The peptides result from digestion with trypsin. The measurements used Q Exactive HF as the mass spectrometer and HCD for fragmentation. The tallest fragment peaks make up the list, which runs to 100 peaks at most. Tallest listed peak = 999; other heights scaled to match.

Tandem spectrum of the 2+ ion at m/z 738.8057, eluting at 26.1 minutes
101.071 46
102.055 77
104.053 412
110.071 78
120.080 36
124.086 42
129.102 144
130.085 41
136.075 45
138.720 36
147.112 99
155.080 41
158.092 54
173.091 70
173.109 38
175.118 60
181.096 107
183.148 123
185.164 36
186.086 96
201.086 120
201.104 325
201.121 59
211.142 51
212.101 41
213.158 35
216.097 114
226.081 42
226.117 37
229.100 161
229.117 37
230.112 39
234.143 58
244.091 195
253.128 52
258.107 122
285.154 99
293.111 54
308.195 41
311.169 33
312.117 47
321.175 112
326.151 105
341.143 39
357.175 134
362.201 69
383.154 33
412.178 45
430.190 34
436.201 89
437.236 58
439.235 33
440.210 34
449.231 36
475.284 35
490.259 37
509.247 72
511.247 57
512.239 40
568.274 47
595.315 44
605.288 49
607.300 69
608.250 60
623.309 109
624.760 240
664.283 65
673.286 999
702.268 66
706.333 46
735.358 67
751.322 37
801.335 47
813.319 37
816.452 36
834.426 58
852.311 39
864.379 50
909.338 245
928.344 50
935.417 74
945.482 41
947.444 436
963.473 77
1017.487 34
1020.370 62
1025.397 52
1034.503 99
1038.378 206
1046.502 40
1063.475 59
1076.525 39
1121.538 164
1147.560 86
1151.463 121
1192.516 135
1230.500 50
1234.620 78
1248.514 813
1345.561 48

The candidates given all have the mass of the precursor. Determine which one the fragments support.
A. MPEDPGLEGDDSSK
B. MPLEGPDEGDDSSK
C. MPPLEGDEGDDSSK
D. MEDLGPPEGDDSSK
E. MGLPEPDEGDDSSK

Option: C; peptide: MPPLEGDEGDDSSK. Matched b and y ions by option: 10 for A, 11 for B, 17 for C, 7 for D and 8 for E.

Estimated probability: 0.99
Marked peaks:
mz,ion
147.11,y1+
234.14,y2+
321.18,y3+
436.20,y4+
608.25,y6+
852.31,y8+
909.34,y9+
1038.38,y10+
1151.46,y11+
1248.51,y12+
624.76,y12++
1345.56,y13+
673.29,y13++
229.10,b2+
326.15,b3+
439.24,b4+
568.27,b5+
129.10,y1-H2O+
130.09,y1-NH3+
1020.37,y10-H2O+
1230.50,y12-H2O+
664.28,y13-H2O++
201.10,a2+
183.15,int(PL-CO)
211.14,int(PL)
308.20,int(PPL)
437.24,int(PPLE)
102.06,Imm-E
104.05,Imm-M